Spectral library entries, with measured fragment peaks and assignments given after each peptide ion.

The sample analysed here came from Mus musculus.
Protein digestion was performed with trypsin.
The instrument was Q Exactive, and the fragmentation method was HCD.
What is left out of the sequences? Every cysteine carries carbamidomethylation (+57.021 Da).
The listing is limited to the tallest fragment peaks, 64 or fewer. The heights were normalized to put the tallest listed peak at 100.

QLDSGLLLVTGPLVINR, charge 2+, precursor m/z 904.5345
122.77; 12 | 127.52; 10
133.81; 11 | 134.29; 11
175.12; 13 = y1 | 183.25; 12
203.76; 12 | 232.27; 11
239.40; 10 | 289.16; 15 = y2
301.62; 13 | 402.25; 17 = y3
466.19; 73 | 484.20; 86 = b5-NH3
569.29; 25 | 579.28; 13
597.29; 96 = b6-NH3 | 710.37; 55 = b7-NH3
711.45; 30 = y6 | 768.47; 75 = y7
823.45; 17 = b8-NH3 | 869.52; 95 = y8
925.93; 12 | 968.59; 100 = y9
1040.84; 14 | 1081.67; 84 = y10
1194.75; 26 = y11
Estimated probability: 99%